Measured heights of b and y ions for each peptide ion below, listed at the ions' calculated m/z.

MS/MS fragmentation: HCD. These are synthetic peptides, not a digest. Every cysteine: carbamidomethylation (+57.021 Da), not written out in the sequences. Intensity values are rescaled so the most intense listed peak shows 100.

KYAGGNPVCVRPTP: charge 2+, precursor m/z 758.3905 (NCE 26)
* 116.071   17 (y1)
* 292.166   29 (b2)
* 477.246   19 (b5)
* 591.289   27 (b6)
* 601.809   18 (b11 2+)
* 694.343   31 (y13 2+)
* 700.859   37 (b13 2+)
* 729.371   17 (y6)
* 925.492   100 (y8)
* 1039.535   23 (y9)
* 1096.557   16 (y10)
* 1153.578   34 (y11)
* 1224.615   50 (y12)

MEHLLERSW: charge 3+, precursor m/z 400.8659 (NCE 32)
* 205.097   8 (y1)
* 292.129   10 (y2)
* 398.149   40 (b3)
* 448.230   32 (y3)
* 470.754   21 (y7 2+)
* 511.233   4 (b4)
* 535.275   4 (y8 2+)
* 577.273   100 (y4)
* 690.357   95 (y5)
* 803.441   83 (y6)

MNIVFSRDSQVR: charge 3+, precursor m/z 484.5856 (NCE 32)
* 175.119   29 (y1)
* 246.091   42 (b2)
* 274.187   1 (y2)
* 359.175   7 (b3)
* 380.707   2 (y6 2+)
* 402.246   1 (y3)
* 424.223   11 (y7 2+)
* 424.726   4 (b7 2+)
* 458.243   1 (b4)
* 489.278   15 (y4)
* 497.757   94 (y8 2+)
* 547.291   100 (y9 2+)
* 603.833   95 (y10 2+)
* 605.312   6 (b5)
* 660.855   97 (y11 2+)
* 692.344   1 (b6)

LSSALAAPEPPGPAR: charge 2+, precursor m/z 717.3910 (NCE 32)
* 175.119   1 (y1)
* 201.123   3 (b2)
* 288.155   2 (b3)
* 359.193   10 (b4)
* 400.230   1 (y4)
* 410.719   3 (y8 2+)
* 446.238   1 (y9 2+)
* 472.277   3 (b5)
* 497.283   2 (y5)
* 543.314   4 (b6)
* 594.336   57 (y6)
* 614.351   3 (b7)
* 723.378   2 (y7)
* 820.431   100 (y8)
* 840.446   1 (b9)
* 891.468   40 (y9)
* 962.505   44 (y10)
* 1075.589   12 (y11)
* 1146.627   2 (y12)
* 1233.659   2 (y13)
* 1320.691   1 (y14)